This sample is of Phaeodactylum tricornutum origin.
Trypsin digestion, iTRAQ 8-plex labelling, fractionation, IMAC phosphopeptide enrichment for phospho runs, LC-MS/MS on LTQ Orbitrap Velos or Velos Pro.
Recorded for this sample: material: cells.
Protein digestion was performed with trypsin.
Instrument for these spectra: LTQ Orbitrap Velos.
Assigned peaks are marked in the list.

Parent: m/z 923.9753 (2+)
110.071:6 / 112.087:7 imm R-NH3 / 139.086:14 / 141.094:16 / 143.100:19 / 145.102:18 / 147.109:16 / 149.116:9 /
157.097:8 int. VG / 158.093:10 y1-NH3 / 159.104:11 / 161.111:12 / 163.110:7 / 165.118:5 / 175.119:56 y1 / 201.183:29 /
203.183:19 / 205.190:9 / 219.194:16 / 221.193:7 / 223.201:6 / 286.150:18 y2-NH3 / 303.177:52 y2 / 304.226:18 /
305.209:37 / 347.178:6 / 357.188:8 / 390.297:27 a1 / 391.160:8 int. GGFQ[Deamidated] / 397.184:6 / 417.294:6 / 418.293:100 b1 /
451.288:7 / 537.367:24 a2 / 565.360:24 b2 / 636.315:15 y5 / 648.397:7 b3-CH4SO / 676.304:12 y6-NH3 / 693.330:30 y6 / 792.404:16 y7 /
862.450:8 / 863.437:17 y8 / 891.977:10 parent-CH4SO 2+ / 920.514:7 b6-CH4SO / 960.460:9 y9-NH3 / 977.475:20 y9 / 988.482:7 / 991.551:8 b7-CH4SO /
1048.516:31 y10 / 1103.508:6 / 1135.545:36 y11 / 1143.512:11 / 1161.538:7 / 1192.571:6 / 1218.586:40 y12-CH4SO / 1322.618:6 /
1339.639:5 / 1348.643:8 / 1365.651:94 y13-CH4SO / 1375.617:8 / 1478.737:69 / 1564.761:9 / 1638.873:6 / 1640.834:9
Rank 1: [iTRAQ8plex]-IFM[Oxidation]SANAVGGFQ[Deamidated]QR (0.98)
Modified residues: an iTRAQ 8-plex tag on the N-terminus, oxidation on M3 and deamidation on Q12
Formula: C74[13C]7H127N22[15N]O24S
Calculated mass: 1845.9350 Da
Matched intensity: 59%
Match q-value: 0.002
Protein's organism: Phaeodactylum tricornutum
Order not fixed by the main ion series: G10-Q12